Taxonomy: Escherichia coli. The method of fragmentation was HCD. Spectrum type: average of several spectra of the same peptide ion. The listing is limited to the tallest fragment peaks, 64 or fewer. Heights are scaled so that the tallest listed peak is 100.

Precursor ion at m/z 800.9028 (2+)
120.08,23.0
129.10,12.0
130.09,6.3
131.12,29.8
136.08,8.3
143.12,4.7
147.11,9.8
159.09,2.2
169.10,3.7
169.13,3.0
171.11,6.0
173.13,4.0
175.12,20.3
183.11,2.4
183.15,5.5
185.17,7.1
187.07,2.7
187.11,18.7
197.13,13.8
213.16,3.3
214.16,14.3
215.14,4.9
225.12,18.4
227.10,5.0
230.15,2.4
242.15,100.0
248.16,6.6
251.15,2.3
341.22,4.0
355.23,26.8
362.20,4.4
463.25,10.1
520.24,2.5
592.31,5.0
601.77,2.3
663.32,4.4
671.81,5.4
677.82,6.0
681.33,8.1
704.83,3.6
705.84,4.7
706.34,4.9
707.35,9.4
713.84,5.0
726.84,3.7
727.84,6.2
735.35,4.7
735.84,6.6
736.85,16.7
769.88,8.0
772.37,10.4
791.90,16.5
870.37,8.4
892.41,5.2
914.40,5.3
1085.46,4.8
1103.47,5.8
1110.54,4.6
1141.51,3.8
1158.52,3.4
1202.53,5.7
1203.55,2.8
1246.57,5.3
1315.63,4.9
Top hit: IQLVGDDLFVTNTK + a potassium ion in place of a proton (+37.956 Da) (site open), probability 99%
Taxon: Escherichia coli
Ions assigned:
120.08,23.0 Imm-F
129.10,12.0 y1-H2O
130.09,6.3 y1-NH3
131.12,29.8 unknown
136.08,8.3 unknown
143.12,4.7 unknown
147.11,9.8 y1
159.09,2.2 unknown
169.10,3.7 unknown
169.13,3.0 unknown
171.11,6.0 unknown
173.13,4.0 unknown
175.12,20.3 unknown
183.11,2.4 unknown
183.15,5.5 unknown
185.17,7.1 int. LV-CO
187.07,2.7 unknown
187.11,18.7 unknown
197.13,13.8 unknown
213.16,3.3 int. LV
214.16,14.3 a2
215.14,4.9 unknown
225.12,18.4 b2-NH3
227.10,5.0 unknown
230.15,2.4 y2-H2O
242.15,100.0 b2
248.16,6.6 y2
251.15,2.3 unknown
341.22,4.0 int. QLV
355.23,26.8 b3
362.20,4.4 y3
463.25,10.1 y4
520.24,2.5 unknown
592.31,5.0 unknown
601.77,2.3 unknown
663.32,4.4 unknown
671.81,5.4 unknown
677.82,6.0 unknown
681.33,8.1 unknown
704.83,3.6 unknown
705.84,4.7 unknown
706.34,4.9 unknown
707.35,9.4 unknown
713.84,5.0 unknown
726.84,3.7 unknown
727.84,6.2 unknown
735.35,4.7 y13-H2O^2
735.84,6.6 y13-NH3^2
736.85,16.7 unknown
769.88,8.0 unknown
772.37,10.4 unknown
791.90,16.5 precursor-H2O^2
870.37,8.4 unknown
892.41,5.2 b8
914.40,5.3 unknown
1085.46,4.8 unknown
1103.47,5.8 unknown
1110.54,4.6 unknown
1141.51,3.8 unknown
1158.52,3.4 unknown
1202.53,5.7 unknown
1203.55,2.8 unknown
1246.57,5.3 y11
1315.63,4.9 unknown